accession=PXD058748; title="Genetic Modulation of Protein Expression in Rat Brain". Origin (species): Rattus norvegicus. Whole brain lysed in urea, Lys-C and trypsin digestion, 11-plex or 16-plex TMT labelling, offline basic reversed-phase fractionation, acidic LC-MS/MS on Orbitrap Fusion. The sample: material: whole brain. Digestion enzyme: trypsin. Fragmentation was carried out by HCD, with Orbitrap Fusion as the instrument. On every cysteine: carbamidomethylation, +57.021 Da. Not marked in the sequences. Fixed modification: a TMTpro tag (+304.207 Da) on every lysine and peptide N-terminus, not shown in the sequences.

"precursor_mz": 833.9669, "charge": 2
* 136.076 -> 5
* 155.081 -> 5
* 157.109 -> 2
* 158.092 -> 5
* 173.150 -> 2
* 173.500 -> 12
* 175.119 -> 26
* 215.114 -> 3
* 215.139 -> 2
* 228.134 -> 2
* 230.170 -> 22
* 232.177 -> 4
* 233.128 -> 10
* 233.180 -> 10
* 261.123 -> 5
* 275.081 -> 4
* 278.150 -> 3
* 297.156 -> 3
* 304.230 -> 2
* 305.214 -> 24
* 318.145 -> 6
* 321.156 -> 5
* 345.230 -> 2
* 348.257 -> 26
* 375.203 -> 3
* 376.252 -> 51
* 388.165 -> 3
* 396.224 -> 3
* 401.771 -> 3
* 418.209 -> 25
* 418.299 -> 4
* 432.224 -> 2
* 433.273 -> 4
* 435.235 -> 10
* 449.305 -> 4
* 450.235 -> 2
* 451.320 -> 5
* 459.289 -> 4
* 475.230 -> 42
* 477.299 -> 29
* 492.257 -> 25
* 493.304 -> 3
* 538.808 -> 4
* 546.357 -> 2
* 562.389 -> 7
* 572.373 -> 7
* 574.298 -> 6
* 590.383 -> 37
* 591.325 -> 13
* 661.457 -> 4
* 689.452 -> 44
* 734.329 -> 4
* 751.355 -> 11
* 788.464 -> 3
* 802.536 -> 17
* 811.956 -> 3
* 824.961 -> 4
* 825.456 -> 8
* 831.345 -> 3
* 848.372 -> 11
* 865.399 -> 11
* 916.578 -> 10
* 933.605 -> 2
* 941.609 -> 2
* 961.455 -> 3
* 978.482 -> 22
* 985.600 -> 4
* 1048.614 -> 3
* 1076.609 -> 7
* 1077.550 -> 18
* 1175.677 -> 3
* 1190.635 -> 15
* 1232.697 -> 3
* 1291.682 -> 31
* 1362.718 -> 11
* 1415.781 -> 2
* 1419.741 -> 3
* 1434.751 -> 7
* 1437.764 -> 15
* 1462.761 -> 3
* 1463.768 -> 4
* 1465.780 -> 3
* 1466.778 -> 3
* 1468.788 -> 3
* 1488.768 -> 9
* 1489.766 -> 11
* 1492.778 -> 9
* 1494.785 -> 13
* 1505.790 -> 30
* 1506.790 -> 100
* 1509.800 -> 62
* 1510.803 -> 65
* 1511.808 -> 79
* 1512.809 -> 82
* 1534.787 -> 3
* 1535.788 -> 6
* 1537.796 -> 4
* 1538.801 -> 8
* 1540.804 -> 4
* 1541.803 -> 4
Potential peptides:
1. ATLVLNCVGPYR - 0.99
Mods: only the fixed ones | Formula: C68[13C]7H124N18[15N]2O20S | Calculated mass: 1665.9197 Da | Precursor mass error: -0.3 ppm | Intensity explained: 48% | Cleavages seen: 10 of 11 | Taxon: Rattus norvegicus | Observed mass: 1665.919 Da | Order not fixed by the main ion series: P10-Y11
Labelled peaks:
136.076	Y immonium
155.081	int GP
157.109	y1-H2O
158.092	y1-NH3
175.119	y1
215.139	int TL
228.134	int LN
233.128	int PY-CO
261.123	int PY
275.081	int NC
305.214	whole tag
318.145	int GPY
321.156	y2-NH3
348.257	a1
376.252	b1
388.165	int LNC
418.209	y3-NH3
435.235	y3
449.305	a2
459.289	b2-H2O
475.230	y4-NH3
477.299	b2
492.257	y4
562.389	a3
572.373	b3-H2O
574.298	y5-NH3
590.383	b3
591.325	y5
661.457	a4
689.452	b4
734.329	y6-NH3
751.355	y6
802.536	b5
824.961	parent-H2O++
825.456	parent-NH3++
848.372	y7-NH3
865.399	y7
916.578	b6
961.455	y8-NH3
978.482	y8
1048.614	a7
1076.609	b7
1077.550	y9
1175.677	b8
1190.635	y10
1232.697	b9
1291.682	y11